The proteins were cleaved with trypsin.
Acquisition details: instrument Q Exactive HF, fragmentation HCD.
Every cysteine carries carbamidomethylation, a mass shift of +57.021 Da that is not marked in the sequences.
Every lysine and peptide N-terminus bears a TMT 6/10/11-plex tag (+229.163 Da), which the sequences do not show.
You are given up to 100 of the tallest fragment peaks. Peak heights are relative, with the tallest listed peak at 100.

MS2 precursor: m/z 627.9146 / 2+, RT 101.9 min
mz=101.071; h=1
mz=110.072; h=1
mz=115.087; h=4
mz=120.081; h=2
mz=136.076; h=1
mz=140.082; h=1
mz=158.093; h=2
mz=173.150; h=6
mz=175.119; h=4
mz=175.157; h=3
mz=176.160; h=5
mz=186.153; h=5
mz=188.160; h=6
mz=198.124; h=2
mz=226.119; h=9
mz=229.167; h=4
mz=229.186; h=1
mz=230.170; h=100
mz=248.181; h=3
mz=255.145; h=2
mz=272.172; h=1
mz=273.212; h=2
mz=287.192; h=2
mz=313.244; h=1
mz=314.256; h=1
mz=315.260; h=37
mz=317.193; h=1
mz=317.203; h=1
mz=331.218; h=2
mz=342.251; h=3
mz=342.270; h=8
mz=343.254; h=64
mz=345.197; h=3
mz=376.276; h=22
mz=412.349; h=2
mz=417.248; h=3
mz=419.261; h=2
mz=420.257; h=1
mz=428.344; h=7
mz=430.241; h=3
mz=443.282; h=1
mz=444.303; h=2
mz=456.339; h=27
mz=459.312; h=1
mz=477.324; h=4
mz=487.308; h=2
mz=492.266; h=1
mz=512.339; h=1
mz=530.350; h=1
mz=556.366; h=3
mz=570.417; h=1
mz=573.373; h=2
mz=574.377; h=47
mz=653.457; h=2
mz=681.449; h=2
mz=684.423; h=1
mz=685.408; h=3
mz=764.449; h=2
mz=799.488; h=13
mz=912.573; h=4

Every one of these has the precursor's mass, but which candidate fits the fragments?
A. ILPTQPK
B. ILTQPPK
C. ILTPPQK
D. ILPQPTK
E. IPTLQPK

Best fit: D
Counting the matched b and y ions gives 5 for A, 5 for B, 5 for C, 8 for D and 3 for E.

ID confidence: 0.95
Fragment assignments:
ion	m/z
imm(Q)	101.071
int. PQ-CO	198.124
int. PQ	226.119
tag ion	230.170
a1	315.260
b1	343.254
y1	376.276
a2	428.344
b2	456.339
y2-H2O	459.312
y2	477.324
y3-H2O	556.366
y3	574.377
a4	653.457
b4	681.449
y4-H2O	684.423
y4-NH3	685.408
y5	799.488
y6	912.573